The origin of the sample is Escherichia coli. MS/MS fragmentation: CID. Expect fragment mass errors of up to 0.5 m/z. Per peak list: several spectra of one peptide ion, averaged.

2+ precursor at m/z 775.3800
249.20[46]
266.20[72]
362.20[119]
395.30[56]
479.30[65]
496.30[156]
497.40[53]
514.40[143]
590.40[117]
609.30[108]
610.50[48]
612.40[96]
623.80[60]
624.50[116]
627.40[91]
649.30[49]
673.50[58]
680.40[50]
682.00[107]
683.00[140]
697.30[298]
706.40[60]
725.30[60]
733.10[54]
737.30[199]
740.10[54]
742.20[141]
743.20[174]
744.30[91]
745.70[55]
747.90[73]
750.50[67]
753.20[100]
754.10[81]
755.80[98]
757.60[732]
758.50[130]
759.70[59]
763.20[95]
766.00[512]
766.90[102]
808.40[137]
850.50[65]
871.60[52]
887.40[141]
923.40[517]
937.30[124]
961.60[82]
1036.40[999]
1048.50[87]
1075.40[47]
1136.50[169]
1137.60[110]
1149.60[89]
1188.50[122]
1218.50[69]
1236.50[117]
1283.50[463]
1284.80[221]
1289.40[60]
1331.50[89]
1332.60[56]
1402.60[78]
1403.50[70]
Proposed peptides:
- GQQSIIDAM(ox)DITGGK	very strong
PTMs: oxidation on M9
Elemental formula: C63H108N18O25S
Matched intensity: 44%
Bond coverage: 11 of 14
Taxon: Escherichia coli
Fragment matches:
m/z 362.20: y4
m/z 496.30: b5-H2O
m/z 514.40: b5
m/z 590.40: y6
m/z 609.30: b6-H2O
m/z 627.40: b6
m/z 683.00: y13++
m/z 725.30: b7-NH3
m/z 737.30: y7
m/z 742.20: b7
m/z 766.00: parent-H2O++
m/z 808.40: y8
m/z 923.40: y9
m/z 1036.40: y10
m/z 1075.40: b10
m/z 1149.60: y11
m/z 1188.50: b11
m/z 1218.50: y12-H2O
m/z 1236.50: y12
m/z 1289.40: b12